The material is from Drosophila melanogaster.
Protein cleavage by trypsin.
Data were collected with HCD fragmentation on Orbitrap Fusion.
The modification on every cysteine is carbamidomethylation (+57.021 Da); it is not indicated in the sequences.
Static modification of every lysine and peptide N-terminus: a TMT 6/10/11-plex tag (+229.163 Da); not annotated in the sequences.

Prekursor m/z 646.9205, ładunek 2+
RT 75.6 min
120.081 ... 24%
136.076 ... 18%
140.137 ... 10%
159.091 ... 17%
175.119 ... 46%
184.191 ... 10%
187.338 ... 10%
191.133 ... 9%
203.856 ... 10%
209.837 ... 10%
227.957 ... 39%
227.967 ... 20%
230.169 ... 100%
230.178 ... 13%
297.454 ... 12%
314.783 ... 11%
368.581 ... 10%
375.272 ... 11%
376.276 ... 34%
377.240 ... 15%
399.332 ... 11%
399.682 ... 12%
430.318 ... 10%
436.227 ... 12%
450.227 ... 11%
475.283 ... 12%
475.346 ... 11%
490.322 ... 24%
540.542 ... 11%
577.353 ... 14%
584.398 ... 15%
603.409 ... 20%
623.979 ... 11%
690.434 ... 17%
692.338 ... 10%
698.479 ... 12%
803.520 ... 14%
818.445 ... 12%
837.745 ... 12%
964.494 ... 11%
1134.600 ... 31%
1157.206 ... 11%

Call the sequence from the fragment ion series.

Precursor: m/z 646.9205; charge: 2+; neutral mass: 1291.826 Da.

Reading from the C-terminal end, the y series starts at water plus a proton (19.018):
y1 376.276: +357.258 = K(+229.16)
y3 577.353: +201.077 = a gap that may be N + S (this step gives no order)
y4 690.434: +113.081 = L/I
Delta (MH+ - last y): 602.40 = unidentified residues

The b series is read from the N-terminus and starts from a proton (1.007):
b1 377.240: +376.233 = F with the terminal +229.16
b2 490.322: +113.082 = L/I
b3 603.409: +113.087 = L/I
b5 803.520: +200.111 = a gap that may be L/I + S, or T + V (this step gives no order)
End of the b ladder to MH+ - H2O: 471.30 = a gap that may be K(+229.16) + N (this step gives no order)

Joining the ladders at b 803.520 and y 577.353: 87.03 = S
Joining the ladders at b 803.520 and y 376.276: 114.04 = N

Assigned peptide FILLSNK, theoretical mass 1291.827 Da. Note that the steps do not separate L from I.

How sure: firm, 99%
Annotation: 120.081: Imm-F, 230.169: whole tag, 376.276: y1, 377.240: b1, 490.322: b2, 577.353: y3, 603.409: b3, 690.434: y4, 698.479: b4-18, 803.520: b5